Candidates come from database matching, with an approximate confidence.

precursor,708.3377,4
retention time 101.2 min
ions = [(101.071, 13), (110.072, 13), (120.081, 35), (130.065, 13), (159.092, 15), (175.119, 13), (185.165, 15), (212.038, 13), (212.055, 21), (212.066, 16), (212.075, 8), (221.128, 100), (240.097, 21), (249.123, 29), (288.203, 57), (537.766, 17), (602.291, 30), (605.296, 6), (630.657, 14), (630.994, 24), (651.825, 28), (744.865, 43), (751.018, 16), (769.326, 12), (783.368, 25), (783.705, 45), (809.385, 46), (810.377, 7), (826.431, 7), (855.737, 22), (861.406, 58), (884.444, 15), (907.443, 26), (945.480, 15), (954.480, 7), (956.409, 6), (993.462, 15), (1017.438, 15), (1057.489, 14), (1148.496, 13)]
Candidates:
1) TFFSPHQGDPVEWVEGNREGGTDLR - 99%
Modifications: none; Calculated mass: 2829.3107 Da; Protein's organism: Homo sapiens; Neutral mass: 2829.322 Da; Residues the ladder does not order: T1-F2, F3-S4, G8-D9, P10-V11, G16-D23
Marked peaks: [(175.119, "y1"), (288.203, "y2"), (537.766, "y10++"), (602.291, "y11++"), (651.825, "y12++"), (744.865, "y13++"), (809.385, "y14++"), (907.443, "y16++"), (605.296, "y16+++"), (993.462, "y18++"), (1057.489, "y19++"), (751.018, "y20+++"), (783.368, "y21+++"), (861.406, "y23+++"), (249.123, "b2"), (1017.438, "b9"), (221.128, "a2"), (101.071, "imm(Q)"), (110.072, "imm(H)"), (120.081, "imm(F)"), (159.092, "imm(W)"), (783.705, "y21+++ 13C")]

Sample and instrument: Species: Homo sapiens. Digestion of the proteins employed trypsin. Dissociation method: HCD.